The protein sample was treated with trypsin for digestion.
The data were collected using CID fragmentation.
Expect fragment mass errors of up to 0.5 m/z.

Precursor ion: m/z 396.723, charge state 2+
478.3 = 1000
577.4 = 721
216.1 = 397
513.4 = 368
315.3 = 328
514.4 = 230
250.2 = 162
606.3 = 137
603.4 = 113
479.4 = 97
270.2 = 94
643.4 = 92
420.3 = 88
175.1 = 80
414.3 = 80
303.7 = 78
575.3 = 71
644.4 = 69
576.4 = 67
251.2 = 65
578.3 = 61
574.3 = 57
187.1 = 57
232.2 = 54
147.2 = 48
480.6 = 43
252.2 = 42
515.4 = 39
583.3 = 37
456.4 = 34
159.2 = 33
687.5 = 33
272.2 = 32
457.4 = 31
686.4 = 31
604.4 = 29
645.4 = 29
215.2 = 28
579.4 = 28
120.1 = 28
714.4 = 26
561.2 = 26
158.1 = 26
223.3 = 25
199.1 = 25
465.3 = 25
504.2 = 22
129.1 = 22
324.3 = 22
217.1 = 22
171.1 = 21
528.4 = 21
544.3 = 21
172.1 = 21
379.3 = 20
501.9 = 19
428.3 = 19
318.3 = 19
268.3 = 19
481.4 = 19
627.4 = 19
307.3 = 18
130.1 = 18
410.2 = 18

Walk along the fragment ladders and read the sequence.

In neutral form, the 2+ precursor at m/z 396.723 has a mass of 791.431 Da.

y ions: C-terminus first, starting mass water plus a proton (19.018):
y1 175.1: +156.1 = R
y2 232.2: +57.1 = G
y3 379.3: +147.1 = F
y4 478.3: +99.0 = V
y5 577.4: +99.1 = V
From the final y ion to the full peptide (MH+): 215.0 = maybe K/Q + S, or N + T; order not shown

b series, N-terminal end first, starting from the mass of a proton (1.007):
b2 216.1: +215.1 = maybe K/Q + S, or N + T; order not shown
b3 315.3: +99.2 = V
b4 414.3: +99.0 = V
Step from the last b ion to MH+ less water: 360.1 = an unassigned stretch

Partial sequence: [gap 215.1]VVFGR.

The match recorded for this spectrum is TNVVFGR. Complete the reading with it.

Gap 215.1 -> TN (215.091)
Calculated mass 791.429 Da; observed 791.431 Da.

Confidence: almost certain, 98%
Explained peaks: 175.1: y1 | 232.2: y2 | 379.3: y3 | 478.3: y4 | 577.4: y5 | 216.1: b2 | 315.3: b3 | 414.3: b4 | 158.1: y1-17 | 215.2: y2-17 | 199.1: b2-17 | 544.3: b5-17 | 120.1: F immonium | 479.4: y4 M+1 | 578.3: y5 M+1